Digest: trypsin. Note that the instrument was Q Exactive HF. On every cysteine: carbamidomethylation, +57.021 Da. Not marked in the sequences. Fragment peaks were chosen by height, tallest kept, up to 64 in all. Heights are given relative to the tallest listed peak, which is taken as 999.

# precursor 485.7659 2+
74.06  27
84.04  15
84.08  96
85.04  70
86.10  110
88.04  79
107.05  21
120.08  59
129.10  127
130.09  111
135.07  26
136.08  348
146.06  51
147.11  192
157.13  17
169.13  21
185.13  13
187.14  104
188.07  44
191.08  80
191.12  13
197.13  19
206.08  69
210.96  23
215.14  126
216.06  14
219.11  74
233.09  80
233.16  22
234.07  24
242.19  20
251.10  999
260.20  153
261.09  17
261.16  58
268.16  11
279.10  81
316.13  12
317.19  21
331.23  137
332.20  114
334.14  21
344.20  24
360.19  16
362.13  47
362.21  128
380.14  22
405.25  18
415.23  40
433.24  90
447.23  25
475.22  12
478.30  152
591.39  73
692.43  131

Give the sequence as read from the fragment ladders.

Precursor m/z = 485.7659, charge = 2+, neutral mass = 969.517 Da.

y series (read from the C-terminus; start 19.018, water plus a proton):
y1 147.11: +128.09 = K
y2 260.20: +113.09 = L/I
y3 331.23: +71.03 = A
y4 478.30: +147.07 = F
y5 591.39: +113.09 = L/I
y6 692.43: +101.04 = T
Subtract the last y ion from the whole peptide (MH+): 278.09 = a gap consistent with D + Y, or F + M, or M + M(+15.99)

b fragments, read from the N-terminus, starting with one proton (1.007):
b2 279.10: +278.09 = a gap consistent with D + Y, or F + M, or M + M(+15.99)
b3 380.14: +101.04 = T

Sequence with mass gaps: {278.09}TLFALK. Read L as L or I.

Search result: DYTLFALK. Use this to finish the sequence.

Gap 278.09 -> DY (278.090)
Its calculated mass is 969.517 Da, and the precursor gives 969.517.

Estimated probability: 99%
Fragment ions: y1 +K (147.11); y2 +L (260.20); y3 +A (331.23); y4 +F (478.30); y5 +L (591.39); y6 +T (692.43); b2 +DY (279.10); b3 +T (380.14); y1-H2O (129.10); y1-NH3 (130.09); y2-H2O (242.19); b2-H2O (261.09); b3-H2O (362.13); b4-H2O (475.22); a1 (88.04); a2 (251.10); internal AL-CO (157.13); internal AL (185.13); internal TL-CO (187.14); internal FA-CO (191.12); internal TL-H2O (197.13); internal TL (215.14); internal FA (219.11); internal LF-CO (233.16); internal LF (261.16); internal LFA (332.20); internal TLF-H2O (344.20); internal TLF (362.21); internal TLFA (433.24); Imm-T (74.06); Imm-K-NH3 (84.08); Imm-L/I (86.10); Imm-F (120.08); Imm-Y (136.08)